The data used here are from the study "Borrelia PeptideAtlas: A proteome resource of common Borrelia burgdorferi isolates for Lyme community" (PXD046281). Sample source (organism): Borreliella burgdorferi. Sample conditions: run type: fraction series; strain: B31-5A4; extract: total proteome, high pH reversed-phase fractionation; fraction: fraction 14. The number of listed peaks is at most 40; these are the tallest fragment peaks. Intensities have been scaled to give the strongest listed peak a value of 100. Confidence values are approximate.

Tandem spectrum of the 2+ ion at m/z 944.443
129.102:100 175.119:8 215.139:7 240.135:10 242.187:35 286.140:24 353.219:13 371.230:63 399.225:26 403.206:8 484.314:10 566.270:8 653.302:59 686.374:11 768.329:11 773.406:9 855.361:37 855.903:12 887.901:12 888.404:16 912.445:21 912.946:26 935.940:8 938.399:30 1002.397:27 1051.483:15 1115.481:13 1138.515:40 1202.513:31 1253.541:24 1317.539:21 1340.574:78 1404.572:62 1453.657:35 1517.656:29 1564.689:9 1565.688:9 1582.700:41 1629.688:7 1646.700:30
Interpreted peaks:
175.12	y1
403.21	y3
566.27	y4
653.30	y5
768.33	y6
855.36	y7
1002.40	y8
1115.48	y9
1202.51	y10
1317.54	y11
1404.57	y12
1517.66	y13
1646.70	y14
887.90	y15(2+)
242.19	b2
371.23	b3
484.31	b4
686.37	b6
773.41	b7
938.40	y8-64
1051.48	y9-64
1138.52	y10-64
1253.54	y11-64
1340.57	y12-64
1453.66	y13-64
1629.69	y14-17
855.90	y15-64(2+)
353.22	b3-18
1582.70	b14-17
912.45	parent-64(2+)
888.40	y15(2+) iso1
912.95	parent-64(2+) iso1
Top hit: IKEISDSLM(ox)SDSYNNR (confident)
Elemental formula: C77H126N22O31S
Calculated mass: 1886.8680 Da
Intensity explained: 81%
Backbone bonds with an ion: 14 of 15
Observed mass: 1886.871 Da
Order taken from the database: none